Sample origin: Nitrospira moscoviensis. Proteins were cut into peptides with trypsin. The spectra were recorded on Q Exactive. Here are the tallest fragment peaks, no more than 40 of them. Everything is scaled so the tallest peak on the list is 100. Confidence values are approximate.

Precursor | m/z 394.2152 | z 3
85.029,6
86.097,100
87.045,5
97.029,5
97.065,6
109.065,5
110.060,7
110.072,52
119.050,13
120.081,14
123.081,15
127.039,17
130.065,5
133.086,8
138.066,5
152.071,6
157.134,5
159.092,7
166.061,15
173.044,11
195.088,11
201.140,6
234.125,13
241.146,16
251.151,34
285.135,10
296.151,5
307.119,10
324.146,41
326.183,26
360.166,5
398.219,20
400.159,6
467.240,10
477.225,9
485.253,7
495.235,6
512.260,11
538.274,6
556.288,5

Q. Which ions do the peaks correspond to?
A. 326.183 is y3 +HGL; 512.260 is y4 +W; 251.151 is b2 +IH; 398.219 is b3 +F; 485.253 is b4 +S; 556.288 is b5 +A; 467.240 is b4-H2O; 234.125 is b4-H2O^2; 538.274 is b5-H2O; 195.088 is int. HG; 285.135 is int. HF; 296.151 is int. WH-CO; 324.146 is int. WH; 86.097 is immonium L/I; 110.072 is immonium H; 120.081 is immonium F; 159.092 is immonium W

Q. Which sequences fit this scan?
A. IHFSALWHGL, confident

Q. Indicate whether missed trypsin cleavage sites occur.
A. No, none.

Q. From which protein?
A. Rieske iron-sulfur protein (NITMOv2_4519, A0A0K2GIW0), residues 269 to 278.

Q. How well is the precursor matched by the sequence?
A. Computed m/z 394.2136, giving +4.1 ppm error.